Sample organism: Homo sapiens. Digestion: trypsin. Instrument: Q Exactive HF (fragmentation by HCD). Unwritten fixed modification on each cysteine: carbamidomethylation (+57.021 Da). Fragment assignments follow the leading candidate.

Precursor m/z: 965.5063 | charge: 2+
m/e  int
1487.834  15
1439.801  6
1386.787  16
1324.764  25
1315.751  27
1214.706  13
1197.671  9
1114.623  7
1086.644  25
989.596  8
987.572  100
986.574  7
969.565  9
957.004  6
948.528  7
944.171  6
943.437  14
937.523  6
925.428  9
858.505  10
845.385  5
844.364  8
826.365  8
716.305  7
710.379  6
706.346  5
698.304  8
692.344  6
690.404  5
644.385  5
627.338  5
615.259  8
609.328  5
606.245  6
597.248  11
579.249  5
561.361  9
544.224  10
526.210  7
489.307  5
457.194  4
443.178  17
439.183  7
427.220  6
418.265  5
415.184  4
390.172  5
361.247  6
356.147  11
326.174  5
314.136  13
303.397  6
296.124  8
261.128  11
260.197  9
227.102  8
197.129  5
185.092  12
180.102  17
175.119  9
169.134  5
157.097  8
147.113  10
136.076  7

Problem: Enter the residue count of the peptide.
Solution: It has 18 residues.

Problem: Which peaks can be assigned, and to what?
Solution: 147.113 y1 | 260.197 y2 | 361.247 y3 | 561.361 y5 | 690.404 y6 | 987.572 y9 | 1086.644 y10 | 1214.706 y11 | 1315.751 y12 | 1386.787 y13 | 1487.834 y14 | 185.092 b2 | 314.136 b3 | 443.178 b4 | 544.224 b5 | 615.259 b6 | 716.305 b7 | 844.364 b8 | 943.437 b9 | 969.565 y9-H2O | 1197.671 y11-NH3 | 296.124 b3-H2O | 526.210 b5-H2O | 597.248 b6-H2O | 698.304 b7-H2O | 826.365 b8-H2O | 925.428 b9-H2O | 157.097 a2 | 415.184 a4 | 169.134 int VP-CO | 197.129 int VP | 227.102 int PE | 356.147 int PEE | 427.220 int PSLE | 457.194 int PEET | 627.338 int PSLESL

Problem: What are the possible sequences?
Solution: SPEETATQVPSLESLTLK
Probability correct: 99%

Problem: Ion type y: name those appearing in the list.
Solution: y1, y2, y3, y5, y6, y9, y10, y11, y12, y13 and y14.

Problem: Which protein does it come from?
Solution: Chromodomain-helicase-DNA-binding protein 8 (CHD8, Q9HCK8), residues 2008 to 2025.

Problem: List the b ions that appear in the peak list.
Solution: b2, b3, b4, b5, b6, b7, b8 and b9.